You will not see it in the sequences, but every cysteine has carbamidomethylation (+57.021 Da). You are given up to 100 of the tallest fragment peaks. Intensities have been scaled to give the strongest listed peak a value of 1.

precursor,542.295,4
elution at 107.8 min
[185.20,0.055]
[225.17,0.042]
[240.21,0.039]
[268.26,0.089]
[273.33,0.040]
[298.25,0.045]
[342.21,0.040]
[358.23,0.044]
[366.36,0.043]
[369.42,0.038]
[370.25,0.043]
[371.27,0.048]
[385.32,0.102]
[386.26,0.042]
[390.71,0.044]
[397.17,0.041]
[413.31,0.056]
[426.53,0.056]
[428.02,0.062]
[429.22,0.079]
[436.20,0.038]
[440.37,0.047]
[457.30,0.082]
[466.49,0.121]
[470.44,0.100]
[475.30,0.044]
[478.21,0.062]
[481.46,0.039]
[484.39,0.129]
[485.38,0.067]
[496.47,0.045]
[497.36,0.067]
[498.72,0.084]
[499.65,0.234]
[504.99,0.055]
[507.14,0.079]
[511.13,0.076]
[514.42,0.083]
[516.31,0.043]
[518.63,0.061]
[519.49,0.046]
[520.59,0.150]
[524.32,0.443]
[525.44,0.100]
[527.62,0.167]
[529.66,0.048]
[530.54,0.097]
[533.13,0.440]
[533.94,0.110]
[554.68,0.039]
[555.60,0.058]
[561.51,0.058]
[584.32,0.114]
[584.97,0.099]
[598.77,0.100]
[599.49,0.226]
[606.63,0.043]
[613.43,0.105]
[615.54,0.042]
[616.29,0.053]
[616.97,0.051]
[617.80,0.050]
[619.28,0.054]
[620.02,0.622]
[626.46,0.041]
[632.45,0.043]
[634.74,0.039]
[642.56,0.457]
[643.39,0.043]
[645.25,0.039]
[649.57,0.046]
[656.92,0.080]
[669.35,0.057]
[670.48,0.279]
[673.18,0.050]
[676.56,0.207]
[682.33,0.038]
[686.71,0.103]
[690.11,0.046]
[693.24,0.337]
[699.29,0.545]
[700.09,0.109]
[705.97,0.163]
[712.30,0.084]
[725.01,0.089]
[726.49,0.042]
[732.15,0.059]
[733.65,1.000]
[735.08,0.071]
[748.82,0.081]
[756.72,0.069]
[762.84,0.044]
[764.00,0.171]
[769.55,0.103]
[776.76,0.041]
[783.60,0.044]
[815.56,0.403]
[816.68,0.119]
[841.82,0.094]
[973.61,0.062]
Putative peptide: R[Label:13C(6)15N(4)]PR[Label:13C(6)15N(4)]PNVAEVMNIVGEIEGR[Label:13C(6)15N(4)] - 99%
Modified residues: a heavy SILAC label on R1, a heavy SILAC label on R3 and a heavy SILAC label on R19; Formula: C72[13C]18H154N18[15N]12O28S; Theoretical neutral mass: 2165.1518 Da; Matched intensity: 19%; Backbone bonds with an ion: 8 of 18; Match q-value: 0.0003; Organism: Staphylococcus aureus
Assignments: 185.20 -> y1, 371.27 -> y3, 484.39 -> y4, 520.59 -> b9++, 599.49 -> b16+++, 613.43 -> y5, 642.56 -> b17+++, 670.48 -> y6, 699.29 -> b12++, 769.55 -> y7

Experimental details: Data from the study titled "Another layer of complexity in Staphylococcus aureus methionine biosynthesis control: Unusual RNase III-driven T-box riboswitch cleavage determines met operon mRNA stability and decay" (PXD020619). The sample was taken from Staphylococcus aureus subsp. aureus str. Newman. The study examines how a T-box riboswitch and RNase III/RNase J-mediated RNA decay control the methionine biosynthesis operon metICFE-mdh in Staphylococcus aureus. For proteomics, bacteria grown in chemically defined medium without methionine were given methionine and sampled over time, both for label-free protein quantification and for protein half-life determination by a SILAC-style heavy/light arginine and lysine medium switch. The protease here was trypsin. Fragmentation: CID. MS2 resolution: low (0.5 m/z tolerance).